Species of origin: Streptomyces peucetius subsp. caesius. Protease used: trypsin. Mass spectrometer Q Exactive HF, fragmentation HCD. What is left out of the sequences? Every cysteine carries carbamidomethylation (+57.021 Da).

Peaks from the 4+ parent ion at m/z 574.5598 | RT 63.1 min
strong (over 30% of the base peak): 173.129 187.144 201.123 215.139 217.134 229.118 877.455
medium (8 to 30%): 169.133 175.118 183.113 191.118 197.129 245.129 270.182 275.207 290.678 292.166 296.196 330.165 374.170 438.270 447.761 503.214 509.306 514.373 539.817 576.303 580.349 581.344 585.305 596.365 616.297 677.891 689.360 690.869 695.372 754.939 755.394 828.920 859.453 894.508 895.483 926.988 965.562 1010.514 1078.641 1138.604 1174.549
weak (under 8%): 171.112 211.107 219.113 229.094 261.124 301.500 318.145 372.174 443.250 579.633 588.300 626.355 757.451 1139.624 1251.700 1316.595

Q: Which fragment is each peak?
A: 275.207 y2 +KK, 438.270 y3 +Y, 509.306 y4 +A, 580.349 y5 +A, 290.678 y5^2, 695.372 y6 +D, 895.483 y8 +SL, 1010.514 y9 +D, 1138.604 y10 +K, 1251.700 y11 +L, 626.355 y11^2, 690.869 y12^2 +E, 755.394 y13^2 +E, 828.920 y14^2 +F, 877.455 y15^2 +P, 585.305 y15^3, 926.988 y16^2 +V, 215.139 b2 +LT, 443.250 b4 +VE, 197.129 b2-18, 296.196 b3-18, 187.144 a2, 330.165 TVE internal, 372.174 EEL internal, 374.170 PFE internal, 503.214 PFEE internal, 616.297 PFEEL internal

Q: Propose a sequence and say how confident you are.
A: LTVEVPFEELKDSLDAAYKK (0.99)

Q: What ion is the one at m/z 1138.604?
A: m/z 1138.604 represents y10, namely the last 10 residues (KDSLDAAYKK), charge 1+.

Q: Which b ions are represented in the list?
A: b2 and b4.